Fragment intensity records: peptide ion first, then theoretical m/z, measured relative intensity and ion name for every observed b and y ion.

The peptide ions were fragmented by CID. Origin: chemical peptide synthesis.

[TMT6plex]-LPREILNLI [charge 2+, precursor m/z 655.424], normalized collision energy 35
(245.186 | 20) <y2>
(343.254 | 150) <b1>
(363.229 | 60) <b4^2>
(419.771 | 40) <b5^2>
(476.313 | 70) <b6^2>
(533.335 | 999) <b7^2>
(589.877 | 759) <b8^2>
(596.408 | 20) <b3>
(725.451 | 30) <b4>
(838.535 | 30) <b5>
(951.619 | 80) <b6>
(967.594 | 430) <y8>
(1065.662 | 150) <b7>
(1178.746 | 20) <b8>

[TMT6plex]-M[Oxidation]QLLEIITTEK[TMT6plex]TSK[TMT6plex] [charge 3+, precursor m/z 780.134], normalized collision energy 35
(461.310 | 999) <y4^2>
(626.879 | 999) <y7^2>
(739.963 | 999) <y9^2>
(860.475 | 999) <b5>
(982.063 | 999) <b13^2>

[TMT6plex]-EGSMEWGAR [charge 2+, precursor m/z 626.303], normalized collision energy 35
(246.156 | 10) <y2>
(303.178 | 20) <y3>
(359.213 | 140) <b1>
(416.234 | 50) <b2>
(489.257 | 939) <y4>
(503.266 | 130) <b3>
(618.299 | 110) <y5>
(634.307 | 160) <b4>
(749.340 | 40) <y6>
(763.349 | 999) <b5>
(836.372 | 40) <y7>
(893.393 | 260) <y8>
(949.429 | 150) <b6>
(1006.450 | 140) <b7>
(1077.487 | 170) <b8>

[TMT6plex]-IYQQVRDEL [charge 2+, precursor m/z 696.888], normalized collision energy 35
(316.174 | 12) <y5^2>
(343.254 | 187) <b1>
(506.318 | 137) <b2>
(509.306 | 212) <b6^2>
(532.273 | 62) <y4>
(566.819 | 999) <b7^2>
(631.341 | 737) <y5>
(634.376 | 137) <b3>
(759.400 | 62) <y6>
(762.435 | 225) <b4>
(861.503 | 187) <b5>
(887.458 | 87) <y7>
(1050.521 | 462) <y8>